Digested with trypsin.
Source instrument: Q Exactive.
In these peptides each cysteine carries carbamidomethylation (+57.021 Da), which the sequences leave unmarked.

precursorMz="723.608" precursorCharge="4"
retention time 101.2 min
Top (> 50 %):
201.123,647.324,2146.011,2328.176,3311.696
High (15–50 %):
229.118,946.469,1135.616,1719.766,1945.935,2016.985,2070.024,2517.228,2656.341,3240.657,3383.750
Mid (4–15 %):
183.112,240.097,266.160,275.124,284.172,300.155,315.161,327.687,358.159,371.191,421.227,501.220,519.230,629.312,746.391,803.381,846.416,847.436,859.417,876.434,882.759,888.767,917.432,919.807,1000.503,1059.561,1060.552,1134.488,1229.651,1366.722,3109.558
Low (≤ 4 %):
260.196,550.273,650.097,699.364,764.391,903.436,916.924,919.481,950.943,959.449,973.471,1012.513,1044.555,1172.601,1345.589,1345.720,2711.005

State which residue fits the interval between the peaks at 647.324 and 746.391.
They sit 99.067 apart, and that matches valine (V) (residue mass 99.068).

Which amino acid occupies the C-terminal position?
Lysine, i.e. K.

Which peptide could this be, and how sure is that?
DLEQDGFSKNPFFHGIIAEVPEHHK
Confidence: 0.99

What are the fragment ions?
ion	m/z
y5	647.324
a2	201.123
b19	2146.011
b2	229.118
b18	2016.985
y22-NH3	2517.228
b15	1719.766
y8	946.469
y18-NH3	2070.024
b17	1945.935
y9	1059.561
y11	1229.651
y2	284.172
y5-H2O	629.312
y3	421.227
y6	746.391
internal-HH	275.124
y2-H2O	266.160
internal-PEHH	501.220
y5-H2O 2+	315.161
y12	1366.722
b3	358.159
b10	1134.488
y4	550.273
b17 2+	973.471
y20 3+	764.391
b16 2+	916.924
Probable co-eluting peptide: DLAALEDKVNTLGGEADRLQQTHPQNASQIHLK (5+, m/z 722.98): y2 260.196, b3 300.155, b4 371.191, y10 1135.616, y21 2328.176, y24 2656.341, y29 3240.657, y30 3311.696